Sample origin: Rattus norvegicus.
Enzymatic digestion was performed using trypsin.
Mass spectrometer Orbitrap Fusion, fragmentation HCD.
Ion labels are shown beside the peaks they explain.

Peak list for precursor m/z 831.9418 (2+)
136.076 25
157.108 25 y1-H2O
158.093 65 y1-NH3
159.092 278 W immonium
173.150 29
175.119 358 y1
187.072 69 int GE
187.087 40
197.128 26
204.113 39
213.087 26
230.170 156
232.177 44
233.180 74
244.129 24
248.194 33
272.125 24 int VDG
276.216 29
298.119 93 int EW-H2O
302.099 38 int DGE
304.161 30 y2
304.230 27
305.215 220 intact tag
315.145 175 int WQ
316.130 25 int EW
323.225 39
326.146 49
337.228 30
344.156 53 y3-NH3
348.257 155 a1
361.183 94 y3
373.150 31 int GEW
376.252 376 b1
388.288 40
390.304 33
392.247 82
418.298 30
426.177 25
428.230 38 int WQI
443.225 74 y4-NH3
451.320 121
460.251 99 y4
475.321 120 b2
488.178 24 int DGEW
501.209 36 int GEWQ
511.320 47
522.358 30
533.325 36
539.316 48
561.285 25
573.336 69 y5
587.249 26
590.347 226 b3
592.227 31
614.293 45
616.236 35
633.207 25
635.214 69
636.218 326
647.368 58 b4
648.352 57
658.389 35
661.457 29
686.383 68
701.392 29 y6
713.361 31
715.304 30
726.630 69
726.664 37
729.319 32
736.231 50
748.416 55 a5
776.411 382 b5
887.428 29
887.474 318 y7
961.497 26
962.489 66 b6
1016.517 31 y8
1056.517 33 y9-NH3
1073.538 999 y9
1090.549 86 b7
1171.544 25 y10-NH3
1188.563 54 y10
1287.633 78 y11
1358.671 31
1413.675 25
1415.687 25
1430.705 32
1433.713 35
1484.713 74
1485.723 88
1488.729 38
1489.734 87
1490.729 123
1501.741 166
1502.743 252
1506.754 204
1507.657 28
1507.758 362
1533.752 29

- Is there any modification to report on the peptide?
  Yes - a TMTpro tag on the N-terminus.

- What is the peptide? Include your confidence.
  (tmtpro)-AVDGEWQIVGER (99%)

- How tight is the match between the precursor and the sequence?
  With a calculated m/z of 831.9422, the error comes to -0.4 ppm.

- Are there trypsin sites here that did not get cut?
  No.

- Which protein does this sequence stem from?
  Immunoglobulin superfamily member 3 (Igsf3, A0A8I6AJX2), residues 539 to 550.

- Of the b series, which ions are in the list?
  b1, b2, b3, b4, b5, b6 and b7.